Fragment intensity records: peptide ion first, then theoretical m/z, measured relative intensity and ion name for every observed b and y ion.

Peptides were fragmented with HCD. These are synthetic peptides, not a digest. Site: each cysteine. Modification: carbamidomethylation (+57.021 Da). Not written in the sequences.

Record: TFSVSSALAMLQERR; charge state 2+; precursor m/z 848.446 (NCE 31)
175.119/100 (y1)
249.123/61 (b2)
331.220/70 (y2)
336.155/46 (b3)
508.787/10 (y8(2+))
522.256/11 (b5)
587.822/13 (y10(2+))
588.321/12 (y4)
631.338/15 (y11(2+))
724.388/30 (y13(2+))
797.922/16 (y14(2+))
903.483/20 (y7)
1016.567/13 (y8)
1087.604/19 (y9)
1174.636/17 (y10)
1261.668/23 (y11)

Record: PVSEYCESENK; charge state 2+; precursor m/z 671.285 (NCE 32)
147.113/7 (y1)
197.128/49 (b2)
261.156/17 (y2)
284.160/16 (b3)
383.655/1 (y6(2+))
390.198/5 (y3)
413.203/11 (b4)
465.187/1 (y7(2+))
477.230/19 (y4)
573.224/1 (y9(2+))
576.266/5 (b5)
606.273/9 (y5)
736.297/2 (b6)
766.304/18 (y6)
865.340/2 (b7)
929.367/25 (y7)
952.372/1 (b8)
1058.410/13 (y8)
1081.414/2 (b9)
1145.442/100 (y9)
1244.510/20 (y10)

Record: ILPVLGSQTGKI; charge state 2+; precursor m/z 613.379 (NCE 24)
132.102/1 (y1)
227.175/10 (b2)
260.197/1 (y2)
317.218/1 (y3)
324.228/1 (b3)
402.235/1 (y8(2+))
418.266/1 (y4)
423.297/2 (b4)
451.769/1 (y9(2+))
500.295/100 (y10(2+))
536.381/2 (b5)
546.325/1 (y5)
547.832/1 (b11(2+))
556.837/3 (y11(2+))
593.402/1 (b6)
633.357/1 (y6)
680.434/1 (b7)
690.378/6 (y7)
803.462/6 (y8)
808.493/1 (b8)
902.531/1 (y9)
909.540/1 (b9)
966.562/1 (b10)
999.583/14 (y10)
1094.657/1 (b11)
1112.667/1 (y11)

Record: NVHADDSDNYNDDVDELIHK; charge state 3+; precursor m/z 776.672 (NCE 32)
147.113/25 (y1)
214.119/5 (b2)
284.172/100 (y2)
351.178/41 (b3)
370.154/6 (b7(2+))
397.256/28 (y3)
422.215/19 (b4)
484.689/6 (b9(2+))
510.340/17 (y4)
537.242/18 (b5)
542.269/6 (y9(2+))
566.221/10 (b10(2+))
599.291/7 (y10(2+))
639.382/31 (y5)
652.269/21 (b6)
739.301/18 (b7)
754.409/71 (y6)
853.478/29 (y7)
854.328/66 (b8)
1083.532/45 (y9)
1131.434/25 (b10)
1197.575/47 (y10)
1245.477/6 (b11)
1475.531/9 (b13)

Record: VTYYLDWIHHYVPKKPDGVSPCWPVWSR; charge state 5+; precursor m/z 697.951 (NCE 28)
175.119/4 (y1)
201.123/15 (b2)
262.151/3 (y2)
322.679/27 (y5(2+))
364.187/3 (b3)
415.719/2 (y6(2+))
448.230/28 (y3)
527.250/1 (b4)
544.261/3 (y8(2+))
547.299/17 (y4)
587.777/1 (y9(2+))
640.334/1 (b5)
644.352/100 (y5)
746.356/4 (b11(2+))
755.361/1 (b6)
765.721/1 (y19(3+))
795.891/2 (b12(2+))
800.411/3 (b20(3+))
811.408/1 (y20(3+))
830.431/9 (y6)
832.762/1 (b21(3+))
844.417/2 (b13(2+))
886.105/1 (b22(3+))
941.440/1 (b7)
987.166/1 (y24(3+))
990.461/1 (y7)
1021.038/1 (b16(2+))
1087.514/2 (y8)
1148.078/5 (y19(2+))
1191.583/2 (b9)
1200.113/1 (b20(2+))
1328.642/2 (b10)
1328.655/2 (b22(2+))
1491.706/1 (b11)
1542.716/1 (y13)
1590.774/1 (b12)

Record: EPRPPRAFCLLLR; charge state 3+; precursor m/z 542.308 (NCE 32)
175.119/35 (y1)
288.203/6 (y2)
367.209/4 (b6(2+))
383.204/4 (b3)
401.287/10 (y3)
411.239/4 (y6(2+))
514.371/11 (y4)
573.334/9 (y9(2+))
612.819/5 (b10(2+))
621.861/100 (y10(2+))
669.361/18 (b11(2+))
674.402/16 (y5)
725.903/17 (b12(2+))
821.470/11 (y6)
892.507/8 (y7)

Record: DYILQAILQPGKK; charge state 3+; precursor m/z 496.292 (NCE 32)
147.113/30 (y1)
279.098/62 (b2)
429.282/100 (y4)
491.806/18 (y9(2+))
548.348/23 (y10(2+))
557.341/21 (y5)
604.890/15 (y11(2+))
670.425/35 (y6)
783.509/34 (y7)
854.546/67 (y8)
982.604/22 (y9)